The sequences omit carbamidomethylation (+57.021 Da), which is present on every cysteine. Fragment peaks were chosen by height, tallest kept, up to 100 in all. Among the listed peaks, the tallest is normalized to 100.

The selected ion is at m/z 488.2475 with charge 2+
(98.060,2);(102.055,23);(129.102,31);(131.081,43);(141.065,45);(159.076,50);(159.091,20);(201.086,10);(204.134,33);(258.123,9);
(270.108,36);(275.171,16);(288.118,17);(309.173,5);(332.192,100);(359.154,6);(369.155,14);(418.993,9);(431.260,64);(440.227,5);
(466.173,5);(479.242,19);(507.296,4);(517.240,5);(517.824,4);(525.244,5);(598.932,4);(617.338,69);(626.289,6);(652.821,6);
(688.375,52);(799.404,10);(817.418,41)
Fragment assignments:
immonium E	102.06
y1-H2O+	129.10
a2+	131.08
b2-H2O+	141.07
b2+	159.08
immonium W	159.09
internal EA	201.09
y2+	204.13
internal AW	258.12
b3-H2O+	270.11
y3+	275.17
b3+	288.12
y6++	309.17
y4+	332.19
b4+	359.15
y5+	431.26
parent-H2O++	479.24
y6+	617.34
b6-H2O+	626.29
y7+	688.38
y8-H2O+	799.40
y8+	817.42
Best candidate: GTEAWVGAGK [almost certain]
Modified residues: none
Formula: C43H66N12O14
Calculated mass: 974.4821 Da
Backbone bonds with an ion: 7 of 9
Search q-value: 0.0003
Protein's organism: Mycolicibacterium smegmatis
Precursor neutral mass: 974.480 Da

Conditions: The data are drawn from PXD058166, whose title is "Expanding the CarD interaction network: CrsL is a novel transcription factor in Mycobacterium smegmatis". The sample originates from Mycolicibacterium smegmatis. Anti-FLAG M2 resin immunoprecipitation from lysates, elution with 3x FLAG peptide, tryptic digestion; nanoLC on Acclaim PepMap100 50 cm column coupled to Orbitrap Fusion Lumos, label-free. Sample details: material: cells; genotype: ApeB-FLAG; treatment: anhydrotetracycline induction; dose: 10 ng/mL anhydrotetracycline; time: exponential phase (6 h); medium: Middlebrook 7H9 with 0.2% glycerol and 0.05% Tween 80; extract: anti-FLAG immunoprecipitation eluate. The digest was prepared with trypsin. Spectra were recorded on Orbitrap Fusion Lumos using HCD fragmentation.